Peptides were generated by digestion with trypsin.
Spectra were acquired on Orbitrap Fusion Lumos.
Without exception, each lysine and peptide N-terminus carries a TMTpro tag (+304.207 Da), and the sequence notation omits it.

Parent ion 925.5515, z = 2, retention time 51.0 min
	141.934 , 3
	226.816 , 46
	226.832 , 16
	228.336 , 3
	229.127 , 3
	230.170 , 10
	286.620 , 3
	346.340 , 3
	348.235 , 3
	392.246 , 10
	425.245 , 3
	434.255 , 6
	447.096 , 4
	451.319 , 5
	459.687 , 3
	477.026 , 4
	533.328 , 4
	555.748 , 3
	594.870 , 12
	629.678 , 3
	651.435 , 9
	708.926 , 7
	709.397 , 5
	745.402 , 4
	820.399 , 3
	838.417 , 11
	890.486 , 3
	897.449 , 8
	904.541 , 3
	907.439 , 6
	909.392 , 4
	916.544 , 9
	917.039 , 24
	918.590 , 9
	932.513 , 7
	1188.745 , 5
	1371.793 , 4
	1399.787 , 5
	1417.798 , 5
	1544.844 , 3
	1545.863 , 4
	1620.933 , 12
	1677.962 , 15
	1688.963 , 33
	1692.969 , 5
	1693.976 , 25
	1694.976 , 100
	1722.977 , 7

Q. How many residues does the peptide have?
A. The peptide has 11 residues.

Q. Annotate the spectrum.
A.
451.32 y1
651.44 y3
918.59 y6
1188.75 y8
594.87 y8^2
708.93 y10^2
434.26 b1
533.33 b2
932.51 b5
1399.79 b10
1371.79 a10
916.54 precursor-H2O^2
917.04 precursor-NH3^2

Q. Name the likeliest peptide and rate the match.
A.
1. EVENRPAVSLK (98%)